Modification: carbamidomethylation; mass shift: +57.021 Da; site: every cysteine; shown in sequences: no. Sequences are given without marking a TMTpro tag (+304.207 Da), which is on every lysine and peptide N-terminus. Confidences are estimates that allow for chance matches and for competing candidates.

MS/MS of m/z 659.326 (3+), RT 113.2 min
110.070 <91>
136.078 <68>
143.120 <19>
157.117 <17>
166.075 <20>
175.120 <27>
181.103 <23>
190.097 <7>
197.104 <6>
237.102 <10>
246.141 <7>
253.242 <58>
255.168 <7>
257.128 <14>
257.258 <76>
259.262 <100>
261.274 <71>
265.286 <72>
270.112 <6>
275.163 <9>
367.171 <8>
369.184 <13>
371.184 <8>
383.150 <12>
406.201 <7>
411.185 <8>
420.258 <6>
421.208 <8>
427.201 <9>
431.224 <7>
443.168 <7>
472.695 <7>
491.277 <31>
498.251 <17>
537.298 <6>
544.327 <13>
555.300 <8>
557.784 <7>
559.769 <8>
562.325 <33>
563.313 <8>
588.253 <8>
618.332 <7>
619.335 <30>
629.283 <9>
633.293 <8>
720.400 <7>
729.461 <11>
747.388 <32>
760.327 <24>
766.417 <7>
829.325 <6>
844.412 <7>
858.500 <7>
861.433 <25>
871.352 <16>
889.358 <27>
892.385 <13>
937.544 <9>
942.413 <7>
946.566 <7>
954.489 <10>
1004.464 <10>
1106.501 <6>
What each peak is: 110.070 [H immonium] | 175.120 [y1] | 427.201 [y3] | 491.277 [b2] | 498.251 [y4] | 562.325 [b3] | 619.335 [b4] | 629.283 [y5] | 747.388 [b5] | 760.327 [y6] | 844.412 [b6-NH3] | 861.433 [b6] | 871.352 [y7-H2O] | 889.358 [y7]
Candidates, best first:
1. GEAGQNLLEMMAHDR, almost certain
Molecular formula: C75[13C]7H135N23[15N]2O27S2 | Calculated monoisotopic mass: 1974.9576 Da | Share of listed intensity explained: 31% | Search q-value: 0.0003 | Residues the ladder does not order: G1-E2, H13-D14

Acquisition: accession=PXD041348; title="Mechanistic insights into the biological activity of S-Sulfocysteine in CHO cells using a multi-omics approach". Source organism: Cricetulus griseus. Sample conditions: run type: fraction series; strain: CHO-K1 GS; material: cells; extract: tryptic peptides, high pH reversed-phase fraction; fraction: fraction 2. Cleaved with trypsin. The spectra were recorded on timsTOF Pro.